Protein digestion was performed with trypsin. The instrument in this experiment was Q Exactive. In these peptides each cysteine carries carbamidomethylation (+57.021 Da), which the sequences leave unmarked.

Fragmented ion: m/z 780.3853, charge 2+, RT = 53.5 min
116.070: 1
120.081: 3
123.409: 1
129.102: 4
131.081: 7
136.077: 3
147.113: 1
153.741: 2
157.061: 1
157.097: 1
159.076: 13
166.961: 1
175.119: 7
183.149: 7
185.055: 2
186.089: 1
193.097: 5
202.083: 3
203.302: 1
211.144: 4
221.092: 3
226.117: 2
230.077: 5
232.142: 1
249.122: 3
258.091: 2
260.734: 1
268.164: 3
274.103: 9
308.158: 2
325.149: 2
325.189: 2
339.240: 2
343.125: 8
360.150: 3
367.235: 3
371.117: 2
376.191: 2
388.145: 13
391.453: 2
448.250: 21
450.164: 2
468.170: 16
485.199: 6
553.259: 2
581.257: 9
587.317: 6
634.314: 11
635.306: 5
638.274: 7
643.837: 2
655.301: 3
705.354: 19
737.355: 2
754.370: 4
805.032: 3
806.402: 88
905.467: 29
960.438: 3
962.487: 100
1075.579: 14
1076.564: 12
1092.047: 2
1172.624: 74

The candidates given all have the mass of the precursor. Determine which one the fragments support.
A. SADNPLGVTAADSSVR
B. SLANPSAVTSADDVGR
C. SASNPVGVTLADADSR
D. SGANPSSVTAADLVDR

A: SADNPLGVTAADSSVR. Looking at matched b and y ions, we get 16 for A, 2 for B, 3 for C and 1 for D.

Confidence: firm, 99%
Fragment ions:
175.119 y1
448.250 y4
634.314 y6
705.354 y7
806.402 y8
905.467 y9
962.487 y10
1075.579 y11
1172.624 y12
643.837 y13++
159.076 b2
274.103 b3
388.145 b4
485.199 b5
655.301 b7
754.370 b8
371.117 b4-NH3
468.170 b5-NH3
581.257 b6-NH3
638.274 b7-NH3
131.081 a2
360.150 a4
129.102 GV-CO internal
157.097 GV internal
183.149 PL-CO internal
202.083 DN-CO internal
211.144 PL internal
230.077 DN internal
268.164 PLG internal
325.189 NPL internal
367.235 PLGV internal